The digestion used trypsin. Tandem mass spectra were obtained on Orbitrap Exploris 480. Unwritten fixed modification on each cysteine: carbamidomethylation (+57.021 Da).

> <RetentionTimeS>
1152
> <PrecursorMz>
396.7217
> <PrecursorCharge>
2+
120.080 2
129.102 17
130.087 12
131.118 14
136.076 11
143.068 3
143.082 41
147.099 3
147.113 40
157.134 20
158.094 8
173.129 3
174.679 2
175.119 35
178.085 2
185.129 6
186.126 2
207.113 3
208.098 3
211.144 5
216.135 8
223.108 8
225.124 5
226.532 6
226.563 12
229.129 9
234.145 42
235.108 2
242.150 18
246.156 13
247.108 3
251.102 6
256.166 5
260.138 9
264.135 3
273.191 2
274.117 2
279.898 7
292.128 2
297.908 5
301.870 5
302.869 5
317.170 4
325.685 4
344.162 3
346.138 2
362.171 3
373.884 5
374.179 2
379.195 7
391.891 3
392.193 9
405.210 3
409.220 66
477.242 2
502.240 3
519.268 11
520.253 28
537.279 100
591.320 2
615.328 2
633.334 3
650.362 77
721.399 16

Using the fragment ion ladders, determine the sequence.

The precursor sits at m/z 396.7217 with charge 2+, so the neutral mass is 791.429 Da.

y series, C-terminal residue first, counted from water plus a proton (19.018):
y1 175.119: +156.101 = R
y2 246.156: +71.037 = A
y3 409.220: +163.064 = Y
y4 537.279: +128.059 = Q
y5 650.362: +113.083 = L/I
y6 721.399: +71.037 = A
MH+ exceeds the last y ion by 71.04, corresponding to A

b fragments, read from the N-terminus, starting with one proton (1.007):
b2 143.082: +142.075 = maybe A + A
b3 256.166: +113.084 = L/I

So the match is AALQYAR, and its mass works out to 791.429 Da. Note that the steps do not separate L from I.

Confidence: near certain
Peak annotations: 175.119 (y1), 246.156 (y2), 409.220 (y3), 537.279 (y4), 650.362 (y5), 325.685 (y5++), 721.399 (y6), 143.082 (b2), 256.166 (b3), 158.094 (y1-NH3), 229.129 (y2-NH3), 392.193 (y3-NH3), 519.268 (y4-H2O), 520.253 (y4-NH3), 633.334 (y5-NH3), 317.170 (y5-NH3++), 157.134 (int AL-CO), 185.129 (int AL), 207.113 (int YA-CO), 235.108 (int YA), 242.150 (int LQ), 264.135 (int QY-CO), 292.128 (int QY), 405.210 (int LQY), 136.076 (Y immonium)